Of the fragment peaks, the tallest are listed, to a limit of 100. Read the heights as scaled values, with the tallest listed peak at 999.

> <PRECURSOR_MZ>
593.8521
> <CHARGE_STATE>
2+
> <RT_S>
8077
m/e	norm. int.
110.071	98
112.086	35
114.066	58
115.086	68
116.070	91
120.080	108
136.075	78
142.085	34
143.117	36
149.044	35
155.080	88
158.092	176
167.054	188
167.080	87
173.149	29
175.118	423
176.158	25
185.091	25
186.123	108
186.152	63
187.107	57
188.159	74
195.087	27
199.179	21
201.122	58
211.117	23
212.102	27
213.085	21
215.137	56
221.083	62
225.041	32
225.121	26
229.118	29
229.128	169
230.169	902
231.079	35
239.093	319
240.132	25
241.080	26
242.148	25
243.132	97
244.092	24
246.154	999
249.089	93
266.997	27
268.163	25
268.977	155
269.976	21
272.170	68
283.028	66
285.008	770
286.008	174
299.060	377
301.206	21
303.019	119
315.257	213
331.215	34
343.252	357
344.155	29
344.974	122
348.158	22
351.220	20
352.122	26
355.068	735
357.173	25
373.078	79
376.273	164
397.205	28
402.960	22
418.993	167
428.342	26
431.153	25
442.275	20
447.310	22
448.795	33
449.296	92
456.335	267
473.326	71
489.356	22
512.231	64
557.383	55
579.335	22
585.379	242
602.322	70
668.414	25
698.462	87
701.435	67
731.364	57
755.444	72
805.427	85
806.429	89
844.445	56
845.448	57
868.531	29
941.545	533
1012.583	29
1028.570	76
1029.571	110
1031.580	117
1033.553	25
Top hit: (+229.16)-LLELQDAR
Assignment confidence: 99%
Monoisotopic mass: 1185.6920 Da; Precursor error: -2.0 ppm; Measured neutral mass: 1185.690 Da; Residues whose order the peaks leave open: Q5-D6
Identified fragments:
175.118: y1
246.154: y2
602.322: y5
731.364: y6
844.445: y7
343.252: b1
456.335: b2
585.379: b3
698.462: b4
941.545: b6
1012.583: b7
158.092: y1-NH3
229.128: y2-NH3
344.155: y3-NH3
315.257: a1
428.342: a2
557.383: a3
357.173: int(LQD)
112.086: R-NH3 immonium
230.169: cleaved tag
845.448: y7 isotope

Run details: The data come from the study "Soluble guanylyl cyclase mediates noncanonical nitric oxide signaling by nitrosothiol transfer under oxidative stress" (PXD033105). Species in the dataset: Mus musculus and Rattus norvegicus. The peptides come from proteins digested with trypsin. Analysis was carried out on Q Exactive HF.